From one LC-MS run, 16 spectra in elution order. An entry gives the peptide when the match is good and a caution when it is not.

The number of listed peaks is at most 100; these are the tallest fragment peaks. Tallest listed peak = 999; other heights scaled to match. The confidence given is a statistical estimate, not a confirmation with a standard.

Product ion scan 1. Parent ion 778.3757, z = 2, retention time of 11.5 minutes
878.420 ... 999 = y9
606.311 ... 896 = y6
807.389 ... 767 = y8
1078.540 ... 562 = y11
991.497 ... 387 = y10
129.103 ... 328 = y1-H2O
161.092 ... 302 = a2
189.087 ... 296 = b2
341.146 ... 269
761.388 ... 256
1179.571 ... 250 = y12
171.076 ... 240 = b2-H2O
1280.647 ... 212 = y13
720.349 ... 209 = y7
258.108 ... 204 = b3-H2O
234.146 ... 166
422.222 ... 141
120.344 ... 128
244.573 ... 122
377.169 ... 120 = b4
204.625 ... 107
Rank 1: TSSTTSLASNP(+15.99)SSATK (favoured, 65%)

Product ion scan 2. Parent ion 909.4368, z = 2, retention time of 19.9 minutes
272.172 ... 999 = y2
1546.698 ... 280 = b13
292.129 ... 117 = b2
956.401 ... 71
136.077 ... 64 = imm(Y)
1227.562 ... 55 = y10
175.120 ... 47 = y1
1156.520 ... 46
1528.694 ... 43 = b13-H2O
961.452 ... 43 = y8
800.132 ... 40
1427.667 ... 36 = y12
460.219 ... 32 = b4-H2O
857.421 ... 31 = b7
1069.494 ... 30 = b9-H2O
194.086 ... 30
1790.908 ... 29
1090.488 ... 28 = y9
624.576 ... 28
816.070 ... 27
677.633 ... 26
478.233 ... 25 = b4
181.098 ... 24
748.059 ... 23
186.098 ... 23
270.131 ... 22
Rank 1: YQVSIHETED(+14.02)KSDPR (outside chance, 35%); else YQVSIHETEDKSD(+14.02)PR (outside chance, 35%); else YQVSIHETEDK(+14.02)SDPR (outside chance, 10%); else YQVSIHETE(+14.02)DKSDPR (outside chance, 5%)
The doubt is over which residue is modified.

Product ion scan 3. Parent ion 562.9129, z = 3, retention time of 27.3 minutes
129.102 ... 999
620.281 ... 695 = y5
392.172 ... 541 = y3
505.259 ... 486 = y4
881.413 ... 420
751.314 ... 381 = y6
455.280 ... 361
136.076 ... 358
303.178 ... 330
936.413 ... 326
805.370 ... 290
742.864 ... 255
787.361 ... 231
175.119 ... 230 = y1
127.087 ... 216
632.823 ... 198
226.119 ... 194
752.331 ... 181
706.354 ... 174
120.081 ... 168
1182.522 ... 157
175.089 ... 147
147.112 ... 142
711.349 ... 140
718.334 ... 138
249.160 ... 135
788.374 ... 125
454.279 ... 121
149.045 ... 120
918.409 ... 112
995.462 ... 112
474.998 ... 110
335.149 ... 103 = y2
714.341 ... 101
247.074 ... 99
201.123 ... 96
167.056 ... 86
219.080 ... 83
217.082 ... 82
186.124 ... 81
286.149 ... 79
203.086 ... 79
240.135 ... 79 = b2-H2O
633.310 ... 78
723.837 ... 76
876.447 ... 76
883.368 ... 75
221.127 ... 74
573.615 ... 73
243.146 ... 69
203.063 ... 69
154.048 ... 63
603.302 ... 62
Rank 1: KEGAQSDSMMDIGC(+57.02)R as its M+2 isotope (probable, 90%)
Elemental formula: C64H109N21O26S3
Calculated mass: 1683.7015 Da

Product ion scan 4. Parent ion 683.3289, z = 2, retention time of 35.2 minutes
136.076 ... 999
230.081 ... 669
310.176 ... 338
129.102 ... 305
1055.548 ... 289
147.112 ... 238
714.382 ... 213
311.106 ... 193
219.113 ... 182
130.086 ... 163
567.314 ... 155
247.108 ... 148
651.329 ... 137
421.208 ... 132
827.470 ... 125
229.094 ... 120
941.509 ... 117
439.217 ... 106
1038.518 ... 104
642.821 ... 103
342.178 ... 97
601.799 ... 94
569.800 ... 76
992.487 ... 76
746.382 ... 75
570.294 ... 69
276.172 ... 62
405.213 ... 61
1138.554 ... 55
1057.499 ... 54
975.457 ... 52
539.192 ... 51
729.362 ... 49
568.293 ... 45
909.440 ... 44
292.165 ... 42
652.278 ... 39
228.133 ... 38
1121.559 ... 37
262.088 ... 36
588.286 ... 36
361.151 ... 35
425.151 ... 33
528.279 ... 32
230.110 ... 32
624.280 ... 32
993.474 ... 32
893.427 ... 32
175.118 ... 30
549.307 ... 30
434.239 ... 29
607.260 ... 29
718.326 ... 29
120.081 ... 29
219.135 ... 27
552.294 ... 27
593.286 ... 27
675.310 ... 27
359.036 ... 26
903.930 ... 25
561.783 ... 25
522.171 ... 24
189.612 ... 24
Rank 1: not identified

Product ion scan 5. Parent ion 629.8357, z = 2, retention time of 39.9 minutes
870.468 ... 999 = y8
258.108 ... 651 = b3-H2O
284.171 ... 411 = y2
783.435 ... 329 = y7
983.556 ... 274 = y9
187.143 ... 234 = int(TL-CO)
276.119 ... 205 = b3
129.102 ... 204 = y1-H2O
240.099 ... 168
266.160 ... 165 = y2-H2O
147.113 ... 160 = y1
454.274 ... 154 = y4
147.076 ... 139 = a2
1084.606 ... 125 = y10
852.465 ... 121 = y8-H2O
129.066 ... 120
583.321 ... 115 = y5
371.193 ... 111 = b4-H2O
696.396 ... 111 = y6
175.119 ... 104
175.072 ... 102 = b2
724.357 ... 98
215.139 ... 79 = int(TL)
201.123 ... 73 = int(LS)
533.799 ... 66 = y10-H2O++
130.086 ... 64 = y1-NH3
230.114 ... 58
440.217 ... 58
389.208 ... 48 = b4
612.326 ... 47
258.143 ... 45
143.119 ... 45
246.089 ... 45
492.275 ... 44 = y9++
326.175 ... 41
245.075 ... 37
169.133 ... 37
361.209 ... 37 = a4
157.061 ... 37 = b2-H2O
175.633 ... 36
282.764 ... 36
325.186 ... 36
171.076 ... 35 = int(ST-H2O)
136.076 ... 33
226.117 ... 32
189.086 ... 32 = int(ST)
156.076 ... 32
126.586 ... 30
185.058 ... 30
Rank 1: SSTLSSLEGIHK (secure, 99%)
Elemental formula: C53H91N15O20
Calculated mass: 1257.6565 Da
Precursor mass error: +0.3 ppm
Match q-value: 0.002
Specificity: one end was not made by the enzyme

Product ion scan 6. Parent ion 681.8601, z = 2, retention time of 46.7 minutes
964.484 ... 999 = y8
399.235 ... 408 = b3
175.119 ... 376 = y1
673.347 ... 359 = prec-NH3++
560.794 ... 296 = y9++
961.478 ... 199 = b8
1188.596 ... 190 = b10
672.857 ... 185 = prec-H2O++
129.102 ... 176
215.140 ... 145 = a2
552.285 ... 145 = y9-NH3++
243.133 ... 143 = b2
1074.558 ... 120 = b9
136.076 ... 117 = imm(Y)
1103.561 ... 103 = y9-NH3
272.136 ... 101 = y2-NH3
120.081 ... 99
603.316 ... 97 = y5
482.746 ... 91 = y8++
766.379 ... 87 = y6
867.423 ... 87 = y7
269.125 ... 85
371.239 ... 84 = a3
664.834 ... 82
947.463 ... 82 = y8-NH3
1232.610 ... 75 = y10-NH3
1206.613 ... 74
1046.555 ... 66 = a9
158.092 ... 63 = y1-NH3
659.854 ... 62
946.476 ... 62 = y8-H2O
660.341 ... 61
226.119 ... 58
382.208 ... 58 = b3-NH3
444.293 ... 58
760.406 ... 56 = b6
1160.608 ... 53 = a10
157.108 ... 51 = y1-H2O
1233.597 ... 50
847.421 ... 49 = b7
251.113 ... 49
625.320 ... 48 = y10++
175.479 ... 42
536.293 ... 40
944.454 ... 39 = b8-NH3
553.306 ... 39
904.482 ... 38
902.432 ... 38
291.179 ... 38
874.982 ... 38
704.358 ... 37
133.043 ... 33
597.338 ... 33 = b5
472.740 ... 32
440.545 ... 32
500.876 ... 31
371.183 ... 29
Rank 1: IERPTYSNLNR (secure, 99%)
Elemental formula: C58H95N19O19
Calculated mass: 1361.7052 Da
Precursor mass error: +0.4 ppm
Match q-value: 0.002
Specificity: one end was not made by the enzyme

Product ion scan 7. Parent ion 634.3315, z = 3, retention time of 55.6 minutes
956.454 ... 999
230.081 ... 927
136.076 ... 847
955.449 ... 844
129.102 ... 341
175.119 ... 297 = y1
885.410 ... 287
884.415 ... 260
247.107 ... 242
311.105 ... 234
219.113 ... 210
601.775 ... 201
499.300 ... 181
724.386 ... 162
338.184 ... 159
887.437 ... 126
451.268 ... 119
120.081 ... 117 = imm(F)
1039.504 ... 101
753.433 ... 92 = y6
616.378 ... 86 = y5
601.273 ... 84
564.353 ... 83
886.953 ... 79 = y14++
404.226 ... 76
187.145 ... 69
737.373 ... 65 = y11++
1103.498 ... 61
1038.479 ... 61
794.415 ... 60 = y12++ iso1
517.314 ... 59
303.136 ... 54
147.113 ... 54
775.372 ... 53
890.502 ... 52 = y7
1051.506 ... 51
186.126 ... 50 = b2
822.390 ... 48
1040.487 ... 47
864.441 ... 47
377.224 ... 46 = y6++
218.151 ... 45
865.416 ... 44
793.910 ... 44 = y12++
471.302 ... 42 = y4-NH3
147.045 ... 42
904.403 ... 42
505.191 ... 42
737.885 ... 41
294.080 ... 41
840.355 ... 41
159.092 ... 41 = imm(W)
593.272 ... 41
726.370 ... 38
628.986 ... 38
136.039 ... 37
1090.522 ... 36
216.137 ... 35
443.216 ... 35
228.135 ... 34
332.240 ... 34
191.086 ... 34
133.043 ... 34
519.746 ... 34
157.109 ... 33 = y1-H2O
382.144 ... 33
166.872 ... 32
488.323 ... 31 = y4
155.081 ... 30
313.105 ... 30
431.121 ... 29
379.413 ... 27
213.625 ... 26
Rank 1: KGELFFW(+31.99)AHHQLTVR (outside chance, 35%)

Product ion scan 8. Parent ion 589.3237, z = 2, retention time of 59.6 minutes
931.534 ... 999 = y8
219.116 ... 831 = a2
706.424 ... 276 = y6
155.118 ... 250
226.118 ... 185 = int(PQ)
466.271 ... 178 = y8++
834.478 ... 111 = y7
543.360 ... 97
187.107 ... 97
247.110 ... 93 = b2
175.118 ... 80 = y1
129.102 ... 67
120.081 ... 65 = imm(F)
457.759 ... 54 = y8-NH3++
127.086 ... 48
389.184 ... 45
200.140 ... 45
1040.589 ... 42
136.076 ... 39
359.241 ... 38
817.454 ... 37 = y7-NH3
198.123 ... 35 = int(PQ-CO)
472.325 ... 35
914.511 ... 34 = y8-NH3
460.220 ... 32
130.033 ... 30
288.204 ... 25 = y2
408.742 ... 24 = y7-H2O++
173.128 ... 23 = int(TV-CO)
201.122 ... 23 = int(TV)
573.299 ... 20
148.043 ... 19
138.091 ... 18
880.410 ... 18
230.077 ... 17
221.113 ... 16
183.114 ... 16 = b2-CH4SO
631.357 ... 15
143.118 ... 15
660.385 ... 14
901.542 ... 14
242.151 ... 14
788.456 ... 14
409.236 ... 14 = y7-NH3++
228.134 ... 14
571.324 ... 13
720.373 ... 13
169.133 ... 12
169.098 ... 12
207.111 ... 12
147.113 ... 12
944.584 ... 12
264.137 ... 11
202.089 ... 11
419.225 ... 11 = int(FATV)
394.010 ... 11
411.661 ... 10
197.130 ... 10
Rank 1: M(+15.99)VPQFATVIR (secure, 99%)
Elemental formula: C53H88N14O14S
Calculated mass: 1176.6325 Da
Precursor mass error: +0.3 ppm
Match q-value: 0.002
Specificity: one end was not made by the enzyme

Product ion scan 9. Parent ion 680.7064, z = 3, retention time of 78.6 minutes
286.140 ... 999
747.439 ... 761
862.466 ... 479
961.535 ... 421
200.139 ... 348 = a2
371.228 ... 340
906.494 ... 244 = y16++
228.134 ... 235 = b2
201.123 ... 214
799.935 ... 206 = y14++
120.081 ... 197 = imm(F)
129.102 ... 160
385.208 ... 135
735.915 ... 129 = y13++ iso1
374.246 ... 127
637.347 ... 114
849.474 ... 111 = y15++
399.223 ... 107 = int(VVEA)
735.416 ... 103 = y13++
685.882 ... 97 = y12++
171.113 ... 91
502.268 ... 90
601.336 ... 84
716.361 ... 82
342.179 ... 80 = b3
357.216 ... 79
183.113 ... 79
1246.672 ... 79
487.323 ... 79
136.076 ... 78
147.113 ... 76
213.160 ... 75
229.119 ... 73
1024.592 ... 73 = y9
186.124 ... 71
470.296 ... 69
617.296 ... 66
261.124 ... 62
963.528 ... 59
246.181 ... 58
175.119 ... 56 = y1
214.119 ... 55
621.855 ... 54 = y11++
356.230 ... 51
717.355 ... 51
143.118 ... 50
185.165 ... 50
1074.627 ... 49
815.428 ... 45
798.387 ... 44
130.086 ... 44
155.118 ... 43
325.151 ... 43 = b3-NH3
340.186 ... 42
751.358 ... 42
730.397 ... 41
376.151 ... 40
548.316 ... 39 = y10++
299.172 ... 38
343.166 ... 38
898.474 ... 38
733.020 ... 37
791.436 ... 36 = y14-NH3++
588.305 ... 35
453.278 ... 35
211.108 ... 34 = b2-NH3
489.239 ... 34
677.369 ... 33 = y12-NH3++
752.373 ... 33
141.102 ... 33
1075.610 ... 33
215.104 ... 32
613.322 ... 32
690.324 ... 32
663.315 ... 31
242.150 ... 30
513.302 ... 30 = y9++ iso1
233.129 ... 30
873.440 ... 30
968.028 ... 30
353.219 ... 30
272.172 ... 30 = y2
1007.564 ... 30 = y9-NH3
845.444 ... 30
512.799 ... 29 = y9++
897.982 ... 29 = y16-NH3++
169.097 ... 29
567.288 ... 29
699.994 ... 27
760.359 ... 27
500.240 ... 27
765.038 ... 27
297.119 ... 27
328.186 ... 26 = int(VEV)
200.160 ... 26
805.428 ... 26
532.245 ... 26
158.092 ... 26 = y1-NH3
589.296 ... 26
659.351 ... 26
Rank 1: NINVEVQFAPVVEATRPR as its M+1 isotope (secure, 99%)
Elemental formula: C90H147N27O27
Calculated mass: 2038.0960 Da
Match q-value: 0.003

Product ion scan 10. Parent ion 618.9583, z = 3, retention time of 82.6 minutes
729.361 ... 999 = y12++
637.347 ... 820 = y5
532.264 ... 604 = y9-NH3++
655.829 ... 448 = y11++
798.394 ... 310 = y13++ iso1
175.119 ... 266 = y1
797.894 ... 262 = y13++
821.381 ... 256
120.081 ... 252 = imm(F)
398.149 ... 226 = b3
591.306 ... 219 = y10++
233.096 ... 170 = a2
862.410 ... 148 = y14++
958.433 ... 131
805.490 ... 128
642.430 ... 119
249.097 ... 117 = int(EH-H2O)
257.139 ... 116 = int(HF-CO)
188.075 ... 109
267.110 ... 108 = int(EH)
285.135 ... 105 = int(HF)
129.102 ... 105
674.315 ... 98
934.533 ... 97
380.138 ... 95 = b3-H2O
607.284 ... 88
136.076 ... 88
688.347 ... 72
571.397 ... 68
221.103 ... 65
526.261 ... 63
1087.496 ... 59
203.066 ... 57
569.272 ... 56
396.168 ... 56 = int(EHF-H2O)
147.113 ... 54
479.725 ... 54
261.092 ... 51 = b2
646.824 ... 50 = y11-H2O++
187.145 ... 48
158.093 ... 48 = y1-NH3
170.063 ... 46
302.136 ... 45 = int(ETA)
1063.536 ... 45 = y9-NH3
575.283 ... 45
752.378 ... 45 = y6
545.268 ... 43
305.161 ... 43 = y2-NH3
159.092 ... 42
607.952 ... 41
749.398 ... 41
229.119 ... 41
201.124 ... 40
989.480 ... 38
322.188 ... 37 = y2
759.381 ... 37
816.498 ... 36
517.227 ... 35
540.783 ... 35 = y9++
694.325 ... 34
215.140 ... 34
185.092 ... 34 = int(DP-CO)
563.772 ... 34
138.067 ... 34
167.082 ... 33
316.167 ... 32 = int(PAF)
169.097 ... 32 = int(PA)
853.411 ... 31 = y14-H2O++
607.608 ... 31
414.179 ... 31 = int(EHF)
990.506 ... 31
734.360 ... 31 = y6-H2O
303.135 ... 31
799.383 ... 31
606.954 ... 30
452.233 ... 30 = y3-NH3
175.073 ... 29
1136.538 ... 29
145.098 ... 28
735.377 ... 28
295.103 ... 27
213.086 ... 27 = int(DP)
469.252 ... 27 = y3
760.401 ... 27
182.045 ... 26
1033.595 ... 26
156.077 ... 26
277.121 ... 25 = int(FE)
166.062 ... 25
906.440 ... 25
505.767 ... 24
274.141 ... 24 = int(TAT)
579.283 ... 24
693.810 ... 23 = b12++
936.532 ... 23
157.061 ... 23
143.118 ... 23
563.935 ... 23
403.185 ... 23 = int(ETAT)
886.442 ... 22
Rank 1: MEHFETATRDPAFFR (secure, 99%)
Elemental formula: C83H119N23O24S
Calculated mass: 1853.8519 Da
Precursor mass error: +0.6 ppm
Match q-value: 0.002
Specificity: one end was not made by the enzyme

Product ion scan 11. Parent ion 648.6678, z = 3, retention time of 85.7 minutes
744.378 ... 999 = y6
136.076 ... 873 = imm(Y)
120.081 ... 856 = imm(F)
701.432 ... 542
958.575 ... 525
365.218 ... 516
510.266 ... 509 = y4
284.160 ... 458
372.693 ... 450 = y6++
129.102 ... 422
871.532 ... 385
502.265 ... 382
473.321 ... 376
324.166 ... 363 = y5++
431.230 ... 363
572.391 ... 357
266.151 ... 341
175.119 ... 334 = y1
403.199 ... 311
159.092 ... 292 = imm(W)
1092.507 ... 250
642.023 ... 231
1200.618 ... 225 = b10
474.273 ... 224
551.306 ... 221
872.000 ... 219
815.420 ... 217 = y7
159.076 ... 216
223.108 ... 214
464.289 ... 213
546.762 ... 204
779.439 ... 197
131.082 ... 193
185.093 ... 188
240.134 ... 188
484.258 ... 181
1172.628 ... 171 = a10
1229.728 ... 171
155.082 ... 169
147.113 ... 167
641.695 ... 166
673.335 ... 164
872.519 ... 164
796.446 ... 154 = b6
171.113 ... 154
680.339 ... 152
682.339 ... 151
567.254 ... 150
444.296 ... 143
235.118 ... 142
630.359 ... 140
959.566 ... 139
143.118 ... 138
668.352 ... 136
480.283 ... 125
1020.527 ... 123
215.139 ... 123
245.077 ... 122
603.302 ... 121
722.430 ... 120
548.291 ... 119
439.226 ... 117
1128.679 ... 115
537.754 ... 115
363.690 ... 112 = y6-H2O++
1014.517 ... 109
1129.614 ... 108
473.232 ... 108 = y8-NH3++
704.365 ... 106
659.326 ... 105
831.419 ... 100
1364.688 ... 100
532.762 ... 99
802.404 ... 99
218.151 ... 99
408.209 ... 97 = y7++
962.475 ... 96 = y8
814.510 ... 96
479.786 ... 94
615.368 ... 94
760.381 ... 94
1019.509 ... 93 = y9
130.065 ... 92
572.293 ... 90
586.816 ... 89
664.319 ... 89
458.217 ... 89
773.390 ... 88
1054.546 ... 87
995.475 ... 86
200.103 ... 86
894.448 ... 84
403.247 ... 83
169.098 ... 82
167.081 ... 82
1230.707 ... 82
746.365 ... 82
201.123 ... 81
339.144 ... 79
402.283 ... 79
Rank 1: WDKPIREGFAPHTAYR (secure, 99%)
Elemental formula: C90H130N26O23
Calculated mass: 1942.9802 Da
Precursor mass error: +0.7 ppm
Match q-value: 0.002
Specificity: one end was not made by the enzyme

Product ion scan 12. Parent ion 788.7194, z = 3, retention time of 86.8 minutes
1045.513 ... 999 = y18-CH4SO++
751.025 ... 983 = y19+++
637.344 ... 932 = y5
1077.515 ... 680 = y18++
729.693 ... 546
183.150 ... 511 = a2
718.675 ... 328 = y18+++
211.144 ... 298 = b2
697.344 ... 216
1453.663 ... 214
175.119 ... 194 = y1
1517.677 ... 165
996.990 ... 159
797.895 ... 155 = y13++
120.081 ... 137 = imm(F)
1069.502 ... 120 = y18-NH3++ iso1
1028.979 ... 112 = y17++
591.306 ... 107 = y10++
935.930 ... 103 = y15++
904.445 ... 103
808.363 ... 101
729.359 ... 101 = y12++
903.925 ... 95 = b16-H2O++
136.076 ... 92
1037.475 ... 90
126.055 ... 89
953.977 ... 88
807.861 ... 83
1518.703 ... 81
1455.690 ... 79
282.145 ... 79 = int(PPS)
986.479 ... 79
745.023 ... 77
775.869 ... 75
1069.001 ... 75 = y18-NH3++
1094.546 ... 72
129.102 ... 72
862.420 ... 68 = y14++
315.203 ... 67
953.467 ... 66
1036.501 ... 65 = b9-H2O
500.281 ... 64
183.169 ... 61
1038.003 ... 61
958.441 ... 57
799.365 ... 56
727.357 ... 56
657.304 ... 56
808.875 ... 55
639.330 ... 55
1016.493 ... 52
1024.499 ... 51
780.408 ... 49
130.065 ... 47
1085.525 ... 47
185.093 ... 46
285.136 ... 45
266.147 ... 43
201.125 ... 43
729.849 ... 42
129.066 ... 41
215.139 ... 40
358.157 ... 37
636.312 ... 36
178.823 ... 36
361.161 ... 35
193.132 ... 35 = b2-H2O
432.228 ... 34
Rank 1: LPPSVM(+15.99)EHFETATRDPAFFR (probable, 90%)
Elemental formula: C107H158N28O31S
Calculated mass: 2363.1369 Da
Precursor mass error: -0.2 ppm
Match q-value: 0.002
Specificity: one end was not made by the enzyme

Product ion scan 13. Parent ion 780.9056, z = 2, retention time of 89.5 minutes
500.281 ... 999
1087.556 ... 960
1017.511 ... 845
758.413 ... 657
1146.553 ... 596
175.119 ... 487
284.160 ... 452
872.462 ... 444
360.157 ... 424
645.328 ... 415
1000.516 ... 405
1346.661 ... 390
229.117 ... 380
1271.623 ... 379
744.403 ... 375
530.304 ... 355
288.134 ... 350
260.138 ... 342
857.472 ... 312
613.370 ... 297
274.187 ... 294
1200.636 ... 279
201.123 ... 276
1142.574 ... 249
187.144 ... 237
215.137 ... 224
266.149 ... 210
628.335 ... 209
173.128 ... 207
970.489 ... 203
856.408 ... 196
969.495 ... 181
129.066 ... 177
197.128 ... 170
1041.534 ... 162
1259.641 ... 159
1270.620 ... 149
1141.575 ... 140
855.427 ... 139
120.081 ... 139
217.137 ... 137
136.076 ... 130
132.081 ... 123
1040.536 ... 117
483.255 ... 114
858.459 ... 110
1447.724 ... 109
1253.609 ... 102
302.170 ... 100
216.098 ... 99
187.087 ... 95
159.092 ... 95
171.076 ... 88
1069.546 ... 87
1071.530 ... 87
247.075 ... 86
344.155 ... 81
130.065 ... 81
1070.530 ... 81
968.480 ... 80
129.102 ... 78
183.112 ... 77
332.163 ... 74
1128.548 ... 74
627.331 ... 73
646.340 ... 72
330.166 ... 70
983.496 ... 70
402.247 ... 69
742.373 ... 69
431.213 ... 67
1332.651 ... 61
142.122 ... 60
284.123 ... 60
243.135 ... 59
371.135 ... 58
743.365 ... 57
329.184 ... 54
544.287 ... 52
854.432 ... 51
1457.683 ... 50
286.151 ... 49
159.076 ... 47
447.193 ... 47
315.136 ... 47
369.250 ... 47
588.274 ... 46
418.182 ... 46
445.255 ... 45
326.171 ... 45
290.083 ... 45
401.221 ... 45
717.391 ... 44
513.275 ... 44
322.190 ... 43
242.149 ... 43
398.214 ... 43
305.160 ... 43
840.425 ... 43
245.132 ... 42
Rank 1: unknown

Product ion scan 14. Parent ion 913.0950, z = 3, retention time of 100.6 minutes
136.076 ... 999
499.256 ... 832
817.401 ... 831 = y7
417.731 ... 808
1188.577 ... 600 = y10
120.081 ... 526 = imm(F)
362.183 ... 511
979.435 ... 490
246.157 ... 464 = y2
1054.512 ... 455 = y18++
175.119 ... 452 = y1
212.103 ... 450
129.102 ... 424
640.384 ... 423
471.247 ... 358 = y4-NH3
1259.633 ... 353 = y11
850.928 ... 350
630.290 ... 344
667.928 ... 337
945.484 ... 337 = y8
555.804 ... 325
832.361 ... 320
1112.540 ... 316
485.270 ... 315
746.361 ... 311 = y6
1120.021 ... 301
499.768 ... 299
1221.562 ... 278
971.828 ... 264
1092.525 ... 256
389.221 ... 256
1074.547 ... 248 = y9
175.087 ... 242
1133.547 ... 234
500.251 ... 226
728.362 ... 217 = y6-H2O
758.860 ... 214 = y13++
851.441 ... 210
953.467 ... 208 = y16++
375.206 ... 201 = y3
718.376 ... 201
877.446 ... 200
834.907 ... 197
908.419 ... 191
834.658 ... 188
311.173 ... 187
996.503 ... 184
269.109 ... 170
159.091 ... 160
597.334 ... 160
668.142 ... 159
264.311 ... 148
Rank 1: Q(+0.98)ITHM(+15.99)MAFIEQEANEKAEEIEAR as its M+2 isotope (favoured, 80%); else QITHM(+15.99)MAFIEQEANEKAEEIEAR as its M+3 isotope (outside chance, 5%)
Deamidation and a 13C precursor both add about 1 Da.

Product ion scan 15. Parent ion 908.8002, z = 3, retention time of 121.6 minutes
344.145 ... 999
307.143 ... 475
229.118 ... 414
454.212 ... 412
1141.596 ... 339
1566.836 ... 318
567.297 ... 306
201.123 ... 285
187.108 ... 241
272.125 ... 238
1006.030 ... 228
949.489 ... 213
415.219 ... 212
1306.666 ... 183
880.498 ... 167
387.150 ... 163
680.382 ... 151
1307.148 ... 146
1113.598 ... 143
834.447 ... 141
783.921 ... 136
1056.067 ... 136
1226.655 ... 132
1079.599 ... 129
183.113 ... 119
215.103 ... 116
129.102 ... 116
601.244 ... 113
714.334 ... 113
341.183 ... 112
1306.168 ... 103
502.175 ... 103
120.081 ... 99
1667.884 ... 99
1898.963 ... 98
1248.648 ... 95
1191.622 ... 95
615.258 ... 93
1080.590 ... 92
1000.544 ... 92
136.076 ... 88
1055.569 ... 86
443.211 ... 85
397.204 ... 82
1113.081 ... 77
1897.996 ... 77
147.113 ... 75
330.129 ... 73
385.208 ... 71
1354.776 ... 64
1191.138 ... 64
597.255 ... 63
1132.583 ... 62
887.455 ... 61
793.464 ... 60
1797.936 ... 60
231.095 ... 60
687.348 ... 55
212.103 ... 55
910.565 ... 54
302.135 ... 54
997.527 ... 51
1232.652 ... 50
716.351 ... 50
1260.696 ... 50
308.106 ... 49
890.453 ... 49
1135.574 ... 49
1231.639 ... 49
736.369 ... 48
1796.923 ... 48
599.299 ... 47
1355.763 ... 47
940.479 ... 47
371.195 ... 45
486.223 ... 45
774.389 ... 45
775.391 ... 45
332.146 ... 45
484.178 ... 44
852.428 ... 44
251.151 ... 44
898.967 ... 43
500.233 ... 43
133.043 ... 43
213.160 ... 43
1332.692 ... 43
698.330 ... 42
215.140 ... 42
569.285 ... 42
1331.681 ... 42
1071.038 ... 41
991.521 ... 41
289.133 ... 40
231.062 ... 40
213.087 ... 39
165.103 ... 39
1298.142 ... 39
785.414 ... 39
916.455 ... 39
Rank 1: unidentified

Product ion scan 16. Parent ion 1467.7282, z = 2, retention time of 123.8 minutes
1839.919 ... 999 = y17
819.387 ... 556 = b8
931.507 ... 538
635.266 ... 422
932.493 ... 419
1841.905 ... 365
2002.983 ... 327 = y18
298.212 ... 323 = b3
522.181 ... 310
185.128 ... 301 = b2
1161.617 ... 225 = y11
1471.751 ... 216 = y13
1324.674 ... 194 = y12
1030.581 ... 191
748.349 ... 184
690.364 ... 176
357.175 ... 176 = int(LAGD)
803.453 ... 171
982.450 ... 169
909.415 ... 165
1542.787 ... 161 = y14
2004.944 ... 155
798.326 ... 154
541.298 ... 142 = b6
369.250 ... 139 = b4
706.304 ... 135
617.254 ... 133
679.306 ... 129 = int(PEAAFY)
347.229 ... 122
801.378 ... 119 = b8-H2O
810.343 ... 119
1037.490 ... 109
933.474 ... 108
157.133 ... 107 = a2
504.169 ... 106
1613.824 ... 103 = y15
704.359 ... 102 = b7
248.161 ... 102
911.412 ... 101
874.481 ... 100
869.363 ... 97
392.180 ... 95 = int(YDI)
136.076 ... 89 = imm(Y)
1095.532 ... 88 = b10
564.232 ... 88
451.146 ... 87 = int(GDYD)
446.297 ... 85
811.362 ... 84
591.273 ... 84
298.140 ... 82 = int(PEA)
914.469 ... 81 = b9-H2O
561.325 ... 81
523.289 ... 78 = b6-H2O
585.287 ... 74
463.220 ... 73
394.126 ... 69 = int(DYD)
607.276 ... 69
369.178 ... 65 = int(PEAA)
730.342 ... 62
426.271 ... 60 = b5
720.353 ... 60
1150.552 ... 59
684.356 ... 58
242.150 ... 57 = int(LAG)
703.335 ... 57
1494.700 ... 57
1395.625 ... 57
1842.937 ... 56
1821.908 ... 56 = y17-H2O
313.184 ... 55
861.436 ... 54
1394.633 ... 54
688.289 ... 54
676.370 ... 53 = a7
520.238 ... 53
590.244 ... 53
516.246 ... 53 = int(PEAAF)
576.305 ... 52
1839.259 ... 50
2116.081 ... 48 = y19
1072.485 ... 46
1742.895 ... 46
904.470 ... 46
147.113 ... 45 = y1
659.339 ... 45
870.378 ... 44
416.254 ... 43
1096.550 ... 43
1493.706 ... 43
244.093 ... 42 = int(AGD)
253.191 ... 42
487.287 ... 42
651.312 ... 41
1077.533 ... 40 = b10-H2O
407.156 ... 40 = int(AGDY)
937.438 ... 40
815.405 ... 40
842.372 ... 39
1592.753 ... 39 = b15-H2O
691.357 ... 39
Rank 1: AILAGDYDIYPEAAFYM(+15.99)VGAIED(+14.02)VVAK (uncertain, 45%); else AILAGDYDIYPEAAFYM(+15.99)VGAIE(+14.02)DVVAK (uncertain, 40%)
The doubt is over which residue is modified.

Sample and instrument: The proteins had been digested by trypsin. Instrument: Q Exactive HF.